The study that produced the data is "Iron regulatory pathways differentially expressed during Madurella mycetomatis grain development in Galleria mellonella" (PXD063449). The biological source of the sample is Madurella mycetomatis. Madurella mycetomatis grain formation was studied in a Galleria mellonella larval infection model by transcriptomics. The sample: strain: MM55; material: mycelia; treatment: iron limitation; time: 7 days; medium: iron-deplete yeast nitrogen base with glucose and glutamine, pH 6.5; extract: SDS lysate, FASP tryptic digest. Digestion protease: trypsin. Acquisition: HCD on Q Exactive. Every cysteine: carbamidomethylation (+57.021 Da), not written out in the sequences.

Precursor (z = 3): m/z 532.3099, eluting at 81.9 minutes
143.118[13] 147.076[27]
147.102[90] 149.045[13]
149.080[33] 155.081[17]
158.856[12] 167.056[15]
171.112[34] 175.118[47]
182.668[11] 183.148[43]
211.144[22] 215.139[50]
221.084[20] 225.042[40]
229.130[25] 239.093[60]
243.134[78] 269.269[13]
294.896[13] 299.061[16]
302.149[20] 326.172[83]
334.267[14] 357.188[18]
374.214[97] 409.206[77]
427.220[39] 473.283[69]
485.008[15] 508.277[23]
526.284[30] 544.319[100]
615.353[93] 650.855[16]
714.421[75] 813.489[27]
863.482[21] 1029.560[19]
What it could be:
1) LEIPLDTVVAAVGAAR	near certain
Precursor error: -0.7 ppm
Intensity explained: 64%
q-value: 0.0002
From protein: Ribokinase (MMYC01_202216, A0A175WCX4)
Location: 191-206
Organism: Madurella mycetomatis
Specificity: one end was not made by the enzyme
Order not shown by the fragments: L1-E2, I3-L5, D6-T7, G13-A15
Ion assignments: 175.118 (y1); 374.214 (y4); 473.283 (y5); 544.319 (y6); 615.353 (y7); 714.421 (y8); 813.489 (y9); 1029.560 (y11); 243.134 (b2); 229.130 (y2-NH3); 357.188 (y4-NH3); 863.482 (b8-H2O); 215.139 (a2); 143.118 (internal-VA-CO); 171.112 (internal-VA); 183.148 (internal-IP-CO); 211.144 (internal-IP); 326.172 (internal-PLD); 427.220 (internal-PLDT); 526.284 (internal-PLDTV)